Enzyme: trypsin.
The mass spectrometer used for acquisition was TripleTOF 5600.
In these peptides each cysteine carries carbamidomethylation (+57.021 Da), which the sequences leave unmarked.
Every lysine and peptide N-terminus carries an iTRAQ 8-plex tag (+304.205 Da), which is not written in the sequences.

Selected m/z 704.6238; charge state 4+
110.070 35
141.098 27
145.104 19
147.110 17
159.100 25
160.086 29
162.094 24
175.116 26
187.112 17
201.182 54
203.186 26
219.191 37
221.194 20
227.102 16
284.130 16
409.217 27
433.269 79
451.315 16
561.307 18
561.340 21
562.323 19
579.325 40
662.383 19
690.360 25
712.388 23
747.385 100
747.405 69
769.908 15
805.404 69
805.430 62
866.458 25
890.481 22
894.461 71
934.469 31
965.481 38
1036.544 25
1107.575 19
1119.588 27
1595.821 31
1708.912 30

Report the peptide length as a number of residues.
The peptide has 21 residues.

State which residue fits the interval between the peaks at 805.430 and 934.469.
The residue mass of glutamate (E) is 129.043, which matches the gap of 129.039.

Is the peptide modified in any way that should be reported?
Negative.

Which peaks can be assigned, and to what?
175.116: y1, 409.217: y3, 579.325: y5, 805.430: y7, 934.469: y8, 712.388: y10(2+), 769.908: y11(2+), 1595.821: y12, 1708.912: y13, 890.481: y14(2+), 433.269: b1, 561.340: b2, 690.360: b3, 747.385: b4, 894.461: b5, 965.481: b6, 1036.544: b7, 1107.575: b8, 561.307: y5-H2O, 1119.588: y19-NH3(2+), 662.383: a3, 227.102: internal EP

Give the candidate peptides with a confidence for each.
QQEGFAAALGDGKEPEGIFSR
Confidence: 99%

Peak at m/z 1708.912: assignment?
m/z 1708.912 is identified as y13, representing the last 13 residues (LGDGKEPEGIFSR), charge 1+.

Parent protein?
Large ribosomal subunit protein bL20m (Mrpl20, Q9CQL4), residues 124 to 144.

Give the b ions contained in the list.
b1, b2, b3, b4, b5, b6, b7 and b8.